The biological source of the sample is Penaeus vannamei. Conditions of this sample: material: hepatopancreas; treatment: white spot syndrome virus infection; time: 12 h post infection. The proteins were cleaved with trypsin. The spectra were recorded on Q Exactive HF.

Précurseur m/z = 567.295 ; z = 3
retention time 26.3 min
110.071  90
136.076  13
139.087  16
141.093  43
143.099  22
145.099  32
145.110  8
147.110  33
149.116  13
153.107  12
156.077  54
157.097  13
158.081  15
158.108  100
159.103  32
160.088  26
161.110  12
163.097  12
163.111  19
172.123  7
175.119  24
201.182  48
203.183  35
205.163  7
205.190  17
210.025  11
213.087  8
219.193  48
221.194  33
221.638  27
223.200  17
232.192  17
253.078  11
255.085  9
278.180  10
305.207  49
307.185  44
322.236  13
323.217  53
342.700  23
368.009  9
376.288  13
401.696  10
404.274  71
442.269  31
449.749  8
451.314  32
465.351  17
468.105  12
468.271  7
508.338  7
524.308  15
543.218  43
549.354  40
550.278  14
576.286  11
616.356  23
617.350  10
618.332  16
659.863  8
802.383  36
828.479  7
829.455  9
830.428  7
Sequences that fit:
#1 [+304.2054]-HLEVDPETYHR (0.35)
Peaks accounted for: y1 (175.119), y4 (576.286), y6 (802.383), y6^2+ (401.696), b1 (442.269), b1^2+ (221.638), b2^2+ (278.180), b3^2+ (342.700), b5^2+ (449.749), immonium H (110.071), immonium Y (136.076)